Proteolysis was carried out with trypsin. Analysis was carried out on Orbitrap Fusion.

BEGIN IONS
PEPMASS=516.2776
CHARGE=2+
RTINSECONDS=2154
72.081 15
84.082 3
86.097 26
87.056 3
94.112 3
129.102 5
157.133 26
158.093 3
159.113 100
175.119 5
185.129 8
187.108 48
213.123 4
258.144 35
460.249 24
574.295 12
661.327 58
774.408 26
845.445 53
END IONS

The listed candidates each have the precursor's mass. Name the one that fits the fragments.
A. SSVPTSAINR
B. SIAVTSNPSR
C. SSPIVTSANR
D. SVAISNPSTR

SVAISNPSTR, option D. Number of matched b and y ions: 1 for A, 2 for B, 1 for C and 8 for D.

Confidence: 99%
Fragment matches:
- 72.081: V immonium
- 86.097: L/I immonium
- 87.056: N immonium
- 157.133: int(AI-CO)
- 158.093: y1-NH3+
- 159.113: a2+
- 175.119: y1+
- 185.129: int(AI)
- 187.108: b2+
- 258.144: b3+
- 460.249: y4+
- 574.295: y5+
- 661.327: y6+
- 774.408: y7+
- 845.445: y8+